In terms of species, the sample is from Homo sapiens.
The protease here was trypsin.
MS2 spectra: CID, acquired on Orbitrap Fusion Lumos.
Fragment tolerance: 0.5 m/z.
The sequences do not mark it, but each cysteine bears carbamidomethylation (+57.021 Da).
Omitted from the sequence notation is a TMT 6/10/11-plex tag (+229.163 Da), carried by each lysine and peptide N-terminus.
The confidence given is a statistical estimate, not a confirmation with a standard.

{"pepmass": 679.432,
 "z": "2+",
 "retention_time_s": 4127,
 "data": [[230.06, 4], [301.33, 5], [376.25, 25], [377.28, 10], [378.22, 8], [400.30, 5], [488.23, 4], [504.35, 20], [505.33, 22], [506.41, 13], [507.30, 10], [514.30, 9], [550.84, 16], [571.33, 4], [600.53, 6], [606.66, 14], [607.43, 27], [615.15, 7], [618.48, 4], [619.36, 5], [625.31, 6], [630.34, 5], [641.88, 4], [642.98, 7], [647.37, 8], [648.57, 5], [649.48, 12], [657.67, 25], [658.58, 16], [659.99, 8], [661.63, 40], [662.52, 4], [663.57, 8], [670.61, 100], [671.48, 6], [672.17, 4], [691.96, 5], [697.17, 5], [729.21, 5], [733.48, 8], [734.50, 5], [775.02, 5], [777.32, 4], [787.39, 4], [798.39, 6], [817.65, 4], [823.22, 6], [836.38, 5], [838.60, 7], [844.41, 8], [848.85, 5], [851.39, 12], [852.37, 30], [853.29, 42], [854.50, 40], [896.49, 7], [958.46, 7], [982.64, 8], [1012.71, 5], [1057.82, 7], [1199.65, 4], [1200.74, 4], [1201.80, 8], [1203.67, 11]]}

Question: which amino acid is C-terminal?
Lysine, K.

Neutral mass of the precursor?
The m/z less the proton mass (1.00728), all multiplied by 2, is 1356.849 Da.

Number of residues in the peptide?
A total of 9 residues.

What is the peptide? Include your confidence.
AVNGINLAK, probability 99%

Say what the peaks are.
301.33 → b1
376.25 → y1
400.30 → b2
514.30 → b3
571.33 → b4
670.61 → precursor-H2O++
787.39 → y5
798.39 → b6
844.41 → y6
958.46 → y7
982.64 → b8
1057.82 → y8

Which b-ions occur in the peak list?
b1, b2, b3, b4, b6 and b8.

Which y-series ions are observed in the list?
y1, y5, y6, y7 and y8.

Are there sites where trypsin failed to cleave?
No.

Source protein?
Glutamate receptor-interacting protein 1 (GRIP1, Q9Y3R0), residues 103 to 111.